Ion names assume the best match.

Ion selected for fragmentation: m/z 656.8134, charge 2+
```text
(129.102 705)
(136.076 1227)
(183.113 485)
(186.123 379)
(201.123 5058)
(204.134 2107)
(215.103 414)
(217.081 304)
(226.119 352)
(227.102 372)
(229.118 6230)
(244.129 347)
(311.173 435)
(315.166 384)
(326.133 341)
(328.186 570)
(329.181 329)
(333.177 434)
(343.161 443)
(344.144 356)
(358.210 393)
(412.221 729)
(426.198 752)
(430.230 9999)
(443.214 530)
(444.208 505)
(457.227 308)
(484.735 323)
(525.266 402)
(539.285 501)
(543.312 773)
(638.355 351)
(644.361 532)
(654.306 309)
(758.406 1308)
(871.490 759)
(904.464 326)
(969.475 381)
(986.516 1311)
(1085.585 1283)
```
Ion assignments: none
Best match: no peptide assigned

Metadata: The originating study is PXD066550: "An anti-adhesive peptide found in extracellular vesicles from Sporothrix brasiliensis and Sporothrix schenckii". Source organism: Sporothrix sp. Extracellular vesicles were isolated from two sporotrichosis agents, Sporothrix brasiliensis and Sporothrix schenckii, grown on solid medium, and their protein cargo was characterised by label-free proteomics to find shared and species-specific components. Three biological replicates per species were run, mostly in technical duplicate. Digestion of the proteins employed trypsin. MS/MS on Orbitrap Exploris 480, fragmentation by HCD.